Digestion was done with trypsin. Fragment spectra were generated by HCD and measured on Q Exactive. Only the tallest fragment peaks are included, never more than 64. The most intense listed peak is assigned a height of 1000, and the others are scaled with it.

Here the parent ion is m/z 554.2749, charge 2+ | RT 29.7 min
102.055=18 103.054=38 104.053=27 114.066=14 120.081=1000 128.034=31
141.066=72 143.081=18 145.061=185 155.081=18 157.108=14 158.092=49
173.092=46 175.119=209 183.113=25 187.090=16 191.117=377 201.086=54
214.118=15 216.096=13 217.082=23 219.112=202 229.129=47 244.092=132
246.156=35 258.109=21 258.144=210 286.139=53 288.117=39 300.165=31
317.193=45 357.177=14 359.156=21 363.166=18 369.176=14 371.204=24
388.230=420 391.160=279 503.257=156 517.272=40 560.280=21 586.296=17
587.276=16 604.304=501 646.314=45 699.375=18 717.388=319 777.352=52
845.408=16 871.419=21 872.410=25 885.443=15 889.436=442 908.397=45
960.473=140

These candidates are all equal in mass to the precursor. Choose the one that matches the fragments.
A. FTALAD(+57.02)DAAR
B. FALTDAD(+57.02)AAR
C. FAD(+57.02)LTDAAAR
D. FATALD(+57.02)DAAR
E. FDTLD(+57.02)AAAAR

Option: C; peptide: FAD(+57.02)LTDAAAR. The b and y ions that match come to 4 for A, 7 for B, 11 for C, 6 for D and 5 for E.

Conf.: probable, 90%
Assigned peaks:
imm F 120.081
internal AA 143.081
y1-H2O 157.108
y1-NH3 158.092
y1 175.119
a2 191.117
internal AAA 214.118
internal AD(+57.02)-CO 216.096
internal TD 217.082
b2 219.112
y2-NH3 229.129
internal AD(+57.02) 244.092
y2 246.156
internal DAA 258.109
internal D(+57.02)L-CO 258.144
internal D(+57.02)L 286.139
internal TDA 288.117
y3-NH3 300.165
y3 317.193
internal AD(+57.02)L 357.177
internal TDAA 359.156
a3 363.166
y4-NH3 371.204
y4 388.230
b3 391.160
y5 503.257
y6-H2O 586.296
b5-H2O 587.276
y6 604.304
y7-H2O 699.375
y7 717.388
y8-H2O 871.419
y8-NH3 872.410
y8 889.436
y9 960.473